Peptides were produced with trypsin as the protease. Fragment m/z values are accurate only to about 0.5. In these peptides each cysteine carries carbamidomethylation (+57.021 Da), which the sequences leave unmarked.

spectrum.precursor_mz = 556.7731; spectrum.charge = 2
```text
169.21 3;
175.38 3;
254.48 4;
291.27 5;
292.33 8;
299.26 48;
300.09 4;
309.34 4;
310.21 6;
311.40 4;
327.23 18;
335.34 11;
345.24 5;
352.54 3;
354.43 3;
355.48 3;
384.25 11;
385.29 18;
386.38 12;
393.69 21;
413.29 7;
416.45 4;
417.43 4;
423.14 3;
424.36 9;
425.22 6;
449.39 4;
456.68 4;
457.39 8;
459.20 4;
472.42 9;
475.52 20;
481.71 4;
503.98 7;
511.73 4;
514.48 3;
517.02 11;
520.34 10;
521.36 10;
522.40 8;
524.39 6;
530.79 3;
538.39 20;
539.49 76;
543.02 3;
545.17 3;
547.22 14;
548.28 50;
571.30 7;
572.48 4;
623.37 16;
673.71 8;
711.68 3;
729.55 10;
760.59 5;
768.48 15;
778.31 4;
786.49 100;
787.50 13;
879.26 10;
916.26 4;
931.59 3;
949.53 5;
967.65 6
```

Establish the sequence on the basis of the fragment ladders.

For precursor m/z 556.7731 and charge 2+: neutral mass 1111.532 Da.

y-ion series, C-terminus onward, starting at 19.018 (water plus a proton):
y? 335.34: +316.32 = a gap (could be C(+57.02) + R, in either order)
y? 472.42: +137.08 = H
y? 571.30: +98.88 = V
y? 729.55: +158.25 = a gap (could be A + S, or G + T, in either order)
y? 786.49: +56.94 = G
y? 949.53: +163.04 = Y
Gap from the last y ion to MH+: 163.01 = Y

b series, N-terminal end first, starting from the mass of a proton (1.007):
b2 327.23: +326.22 = a mass that would fit Y + Y
b3 384.25: +57.02 = G
b? 778.31: +394.06 = residues not identified by this step
b? 879.26: +100.95 = T
From the last b ion up to MH+ less water: 215.27 = a gap (could be K/Q + S, or N + T, in either order)

Putting the steps together: YYG[gap 158.25]VHT[gap 215.27]. This is not a full sequence.

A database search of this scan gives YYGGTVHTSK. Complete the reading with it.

158.25: GT, 158.069 by calculation
215.27: SK, 215.127 by calculation
The peptide's calculated mass is 1111.530 Da.

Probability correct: 0.99
Annotation:
- 299.26: a2
- 309.34: b2-18
- 327.23: b2
- 335.34: y3
- 384.25: b3
- 393.69: y8^2
- 413.29: a4
- 423.14: b4-18
- 472.42: y4
- 475.52: y9^2
- 524.39: b5-18
- 571.30: y5
- 623.37: b6-18
- 729.55: y7
- 768.48: y8-18
- 778.31: b7
- 786.49: y8
- 787.50: y8 M+1
- 879.26: b8
- 931.59: y9-18
- 949.53: y9